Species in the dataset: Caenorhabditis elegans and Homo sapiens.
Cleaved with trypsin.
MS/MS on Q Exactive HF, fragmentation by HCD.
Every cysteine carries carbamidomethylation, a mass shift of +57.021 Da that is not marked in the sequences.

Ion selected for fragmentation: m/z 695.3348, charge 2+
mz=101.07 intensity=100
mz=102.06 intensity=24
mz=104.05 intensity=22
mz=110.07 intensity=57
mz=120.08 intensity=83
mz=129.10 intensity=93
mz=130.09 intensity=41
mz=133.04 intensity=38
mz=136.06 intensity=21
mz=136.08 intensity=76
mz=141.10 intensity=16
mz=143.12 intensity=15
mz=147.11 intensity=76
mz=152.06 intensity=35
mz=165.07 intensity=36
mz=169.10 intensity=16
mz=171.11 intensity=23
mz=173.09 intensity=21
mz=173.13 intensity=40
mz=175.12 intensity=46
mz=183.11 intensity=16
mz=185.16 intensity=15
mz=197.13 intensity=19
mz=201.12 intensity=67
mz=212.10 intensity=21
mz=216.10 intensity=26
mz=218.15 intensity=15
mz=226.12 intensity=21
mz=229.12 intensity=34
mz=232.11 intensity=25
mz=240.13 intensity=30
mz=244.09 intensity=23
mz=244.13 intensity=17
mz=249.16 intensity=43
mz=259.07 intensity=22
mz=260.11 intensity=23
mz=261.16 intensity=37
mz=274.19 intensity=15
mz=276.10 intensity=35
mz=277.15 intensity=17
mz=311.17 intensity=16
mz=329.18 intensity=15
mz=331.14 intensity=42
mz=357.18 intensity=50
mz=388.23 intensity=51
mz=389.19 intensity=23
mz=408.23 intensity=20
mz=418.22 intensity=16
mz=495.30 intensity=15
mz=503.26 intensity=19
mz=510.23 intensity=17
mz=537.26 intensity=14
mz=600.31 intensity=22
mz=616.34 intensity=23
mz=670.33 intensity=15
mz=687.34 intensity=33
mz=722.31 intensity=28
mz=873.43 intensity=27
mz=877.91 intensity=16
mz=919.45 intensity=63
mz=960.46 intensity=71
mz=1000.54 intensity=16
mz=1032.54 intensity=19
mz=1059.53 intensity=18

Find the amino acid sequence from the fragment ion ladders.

The precursor appears at m/z 695.3348 with charge 2+; its neutral mass is 1388.655 Da.

Here is the y series, read from the C-terminus and starting from water plus a proton (19.018):
y1 175.12: +156.10 = R
y2 274.19: +99.07 = V
y3 388.23: +114.04 = N
y4 503.26: +115.03 = D
y5 600.31: +97.05 = P
y6 687.34: +87.03 = S
y7 873.43: +186.09 = W
y8 960.46: +87.03 = S
y9 1059.53: +99.07 = V
How far from the last y ion to MH+? 330.13 = a gap, not read here

Start at 1.007 (a proton) and follow the b series from the N-terminus:
b2 171.11: +170.10 = a mass that would fit A + V, or G + L/I
b3 331.14: +160.03 = C(+57.02)

What the steps support is <170.10>CVSWSPDNVR; they leave the rest open.

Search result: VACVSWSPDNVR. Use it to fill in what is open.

VA weighs 170.106, for the gap of 170.10.
Calculated mass 1388.651 Da; observed 1388.655 Da.

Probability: 0.99
Peak labels:
960.46 y8
388.23 y3
175.12 y1
331.14 b3
133.04 immonium C(cam)
687.34 y6
873.43 y7
171.11 b2
600.31 y5
503.26 y4
1059.53 y9
143.12 a2
274.19 y2